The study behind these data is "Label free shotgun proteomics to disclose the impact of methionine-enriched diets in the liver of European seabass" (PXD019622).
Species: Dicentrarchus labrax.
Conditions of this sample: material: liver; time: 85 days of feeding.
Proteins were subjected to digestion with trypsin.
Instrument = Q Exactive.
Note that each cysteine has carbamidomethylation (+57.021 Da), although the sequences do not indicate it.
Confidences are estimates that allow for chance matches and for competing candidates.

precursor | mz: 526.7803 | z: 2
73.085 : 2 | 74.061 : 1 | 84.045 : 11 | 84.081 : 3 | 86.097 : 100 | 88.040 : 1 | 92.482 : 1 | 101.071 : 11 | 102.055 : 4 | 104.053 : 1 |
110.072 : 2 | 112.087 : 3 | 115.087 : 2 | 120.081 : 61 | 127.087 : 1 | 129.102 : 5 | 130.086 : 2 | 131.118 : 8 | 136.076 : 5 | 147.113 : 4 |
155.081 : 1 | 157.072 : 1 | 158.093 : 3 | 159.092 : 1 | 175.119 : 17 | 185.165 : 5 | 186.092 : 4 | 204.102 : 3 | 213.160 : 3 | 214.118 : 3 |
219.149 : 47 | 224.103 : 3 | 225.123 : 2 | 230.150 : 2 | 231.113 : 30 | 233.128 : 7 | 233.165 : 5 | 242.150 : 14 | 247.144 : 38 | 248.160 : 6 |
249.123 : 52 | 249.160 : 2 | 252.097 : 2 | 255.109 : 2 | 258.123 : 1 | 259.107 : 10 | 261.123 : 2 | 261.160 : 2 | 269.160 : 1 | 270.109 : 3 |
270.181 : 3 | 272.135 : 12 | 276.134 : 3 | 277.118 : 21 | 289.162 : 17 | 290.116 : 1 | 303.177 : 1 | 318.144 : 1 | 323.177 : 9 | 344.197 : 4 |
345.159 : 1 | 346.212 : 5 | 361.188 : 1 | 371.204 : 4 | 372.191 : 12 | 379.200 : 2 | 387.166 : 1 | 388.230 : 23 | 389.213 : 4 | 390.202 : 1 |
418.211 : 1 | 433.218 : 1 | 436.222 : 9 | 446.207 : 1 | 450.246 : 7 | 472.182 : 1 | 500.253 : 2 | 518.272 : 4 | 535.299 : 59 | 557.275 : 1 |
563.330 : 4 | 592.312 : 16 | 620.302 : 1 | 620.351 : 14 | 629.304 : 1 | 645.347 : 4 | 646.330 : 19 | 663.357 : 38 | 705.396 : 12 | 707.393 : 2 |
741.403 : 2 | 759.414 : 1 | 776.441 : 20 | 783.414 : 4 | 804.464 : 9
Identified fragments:
y_1 +R	175.119
y_2 +N	289.162
y_3 +V	388.230
y_4 +F	535.299
y_5 +Q	663.357
y_6 +L	776.441
b_2 +EF	277.118
b_3 +L	390.202
y_1-NH3	158.093
y_2-NH3	272.135
y_3-NH3	371.204
y_5-NH3	646.330
y_6-NH3	759.414
b_2-H2O	259.107
b_3-H2O	372.191
b_4-H2O	500.253
a_1	102.055
a_2	249.123
parent-NH3++	518.272
int. VN	214.118
int. FV-CO	219.149
int. FL-CO	233.165
int. LQ	242.150
int. FV	247.144
int. FL	261.160
int. QF	276.134
int. FVN	361.188
Imm-E-H2O	84.045
Imm-L/I	86.097
Imm-Q	101.071
Imm-R-NH3	112.087
Imm-F	120.081
ID: EFLQFVNR (confidence 99%)
Modifications: none
Monoisotopic mass: 1051.5451 Da
Precursor error: +0.9 ppm
Matched intensity: 72%
Bond coverage: 6 of 7
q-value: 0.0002
Protein match: Aspartyl aminopeptidase (dnpep, A0A8C4I9X2)
Organism: Dicentrarchus labrax
Neutral mass: 1051.546 Da
Order not shown by the fragments: E1-F2